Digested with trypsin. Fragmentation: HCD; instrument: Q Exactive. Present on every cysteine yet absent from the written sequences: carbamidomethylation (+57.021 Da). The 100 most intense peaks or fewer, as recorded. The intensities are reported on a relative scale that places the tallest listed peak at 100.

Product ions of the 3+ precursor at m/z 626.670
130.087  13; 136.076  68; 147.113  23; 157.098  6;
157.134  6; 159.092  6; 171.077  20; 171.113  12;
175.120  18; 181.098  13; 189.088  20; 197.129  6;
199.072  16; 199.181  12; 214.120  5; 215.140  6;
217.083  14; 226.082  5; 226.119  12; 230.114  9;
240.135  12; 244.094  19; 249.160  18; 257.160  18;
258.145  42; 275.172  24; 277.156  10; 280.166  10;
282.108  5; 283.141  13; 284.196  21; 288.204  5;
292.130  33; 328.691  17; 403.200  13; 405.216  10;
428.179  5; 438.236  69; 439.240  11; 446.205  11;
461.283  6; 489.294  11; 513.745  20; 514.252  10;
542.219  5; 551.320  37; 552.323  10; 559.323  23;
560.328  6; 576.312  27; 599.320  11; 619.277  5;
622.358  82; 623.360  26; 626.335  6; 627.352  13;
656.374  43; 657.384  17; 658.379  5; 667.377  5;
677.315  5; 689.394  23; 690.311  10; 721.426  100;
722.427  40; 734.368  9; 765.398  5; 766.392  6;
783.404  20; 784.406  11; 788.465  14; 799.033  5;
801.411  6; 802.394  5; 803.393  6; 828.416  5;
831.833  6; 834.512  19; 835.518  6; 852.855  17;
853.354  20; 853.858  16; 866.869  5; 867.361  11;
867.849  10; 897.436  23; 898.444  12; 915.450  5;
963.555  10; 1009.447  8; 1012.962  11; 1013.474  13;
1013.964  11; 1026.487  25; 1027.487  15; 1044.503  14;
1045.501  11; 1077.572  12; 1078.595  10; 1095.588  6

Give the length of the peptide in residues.
The peptide has 16 residues.

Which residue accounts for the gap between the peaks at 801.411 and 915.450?
gap=114.039; residue=asparagine (N); residue mass=114.043

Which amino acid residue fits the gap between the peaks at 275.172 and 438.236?
A gap of 163.064 fits tyrosine (Y), residue mass 163.063.

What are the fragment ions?
130.087 y1-NH3; 136.076 Imm-Y; 147.113 y1; 171.113 int VA; 189.088 a2; 199.072 b2-H2O; 217.083 b2; 226.082 int NE-H2O; 230.114 int TQ; 244.094 int NE; 249.160 int IY-CO; 257.160 y2-H2O; 258.145 y2-NH3; 275.172 y2; 277.156 int IY; 284.196 int IVA; 292.130 int YQ; 405.216 int IYQ; 428.179 b4-H2O; 438.236 y3; 439.240 y3 isotope; 513.745 b9-H2O(2+); 514.252 b9-H2O(2+) isotope; 542.219 b5-H2O; 551.320 y4; 552.323 y4 isotope; 622.358 y5; 623.360 y5 isotope; 721.426 y6; 722.427 y6 isotope; 783.404 b7-H2O; 784.406 b7-H2O isotope; 801.411 b7; 834.512 y7; 835.518 y7 isotope; 915.450 b8; 963.555 y8; 1026.487 b9-H2O; 1027.487 b9-H2O isotope; 1044.503 b9; 1045.501 b9 isotope

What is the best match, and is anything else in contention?
ESTQNKLNEIVAIYQK (confidence 0.99)

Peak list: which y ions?
y1, y2, y3, y4, y5, y6, y7 and y8.

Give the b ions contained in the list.
b2, b7, b8 and b9.